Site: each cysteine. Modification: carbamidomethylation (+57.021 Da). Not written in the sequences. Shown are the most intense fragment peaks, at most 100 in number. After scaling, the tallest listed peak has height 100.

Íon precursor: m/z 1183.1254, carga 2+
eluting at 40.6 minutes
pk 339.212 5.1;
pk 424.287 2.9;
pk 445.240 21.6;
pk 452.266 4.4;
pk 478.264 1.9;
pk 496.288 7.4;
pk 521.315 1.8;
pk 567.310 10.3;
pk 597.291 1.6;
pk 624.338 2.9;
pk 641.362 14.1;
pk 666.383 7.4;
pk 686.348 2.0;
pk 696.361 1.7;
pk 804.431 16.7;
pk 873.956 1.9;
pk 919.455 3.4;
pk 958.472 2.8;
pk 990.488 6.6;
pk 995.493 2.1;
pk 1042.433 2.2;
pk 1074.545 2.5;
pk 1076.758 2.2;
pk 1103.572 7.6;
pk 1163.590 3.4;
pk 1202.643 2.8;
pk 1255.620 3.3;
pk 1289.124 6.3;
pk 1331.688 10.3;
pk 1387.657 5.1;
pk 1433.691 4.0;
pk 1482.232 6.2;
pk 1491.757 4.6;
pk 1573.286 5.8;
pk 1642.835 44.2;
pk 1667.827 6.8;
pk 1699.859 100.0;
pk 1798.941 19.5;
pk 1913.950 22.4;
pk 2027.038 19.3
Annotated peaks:
445.240: y4
641.362: y6
804.431: y7
919.455: y8
990.488: y9
1103.572: y10
1202.643: y11
1331.688: y12
1642.835: y15
1699.859: y16
1798.941: y17
1913.950: y18
2027.038: y19
567.310: b6
666.383: b7
1163.590: b12
624.338: y6-17
Sequence: APAVLDVGPDVEVLADYPVPSNK 99%
Modifications: none | Molecular formula: C107H169N25O35 | Calculated mass: 2364.2213 Da | Error: +6.3 ppm | Explained intensity: 79% | Bonds covered: 13 of 22 | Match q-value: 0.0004 | Source protein: Probable pyridoxal 5'-phosphate synthase subunit PDX2 (PDX2, Q8LAD0) | Species: Arabidopsis thaliana | Measured neutral mass: 2364.236 Da | Residues whose order the peaks leave open: A1-V4, P9-V11, P18-V19, P20-K23

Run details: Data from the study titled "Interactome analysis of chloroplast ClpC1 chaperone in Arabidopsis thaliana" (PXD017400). Taxon: Arabidopsis thaliana. Enzymatic digestion was performed using trypsin. Note that the instrument was Q Exactive.